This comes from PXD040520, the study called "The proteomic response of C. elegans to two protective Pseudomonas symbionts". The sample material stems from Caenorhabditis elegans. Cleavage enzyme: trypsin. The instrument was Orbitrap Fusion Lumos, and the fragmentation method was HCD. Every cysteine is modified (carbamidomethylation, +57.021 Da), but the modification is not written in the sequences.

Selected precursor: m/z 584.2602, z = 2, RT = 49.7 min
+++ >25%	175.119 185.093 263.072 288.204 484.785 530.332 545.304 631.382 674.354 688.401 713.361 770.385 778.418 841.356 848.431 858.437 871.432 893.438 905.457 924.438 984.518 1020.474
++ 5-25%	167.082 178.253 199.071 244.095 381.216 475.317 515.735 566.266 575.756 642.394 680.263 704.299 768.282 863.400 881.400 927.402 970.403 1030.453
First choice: M[+15.9949]DGCGTEIIR
Confidence in the match: 0.99
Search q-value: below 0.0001; Source protein: Vacuolar protein sorting-associated protein 13 (vps-13a, Q94010); Species: Caenorhabditis elegans; Neutral mass: 1166.506 Da; Stretches of unproven order: E7-I8
Labelled peaks: 175.119 (y1), 288.204 (y2), 530.332 (y4), 631.382 (y5), 688.401 (y6), 848.431 (y7), 905.457 (y8), 1020.474 (y9), 263.072 (b2), 199.071 (b2-CH4SO), 575.756 (prec-NH3 2+)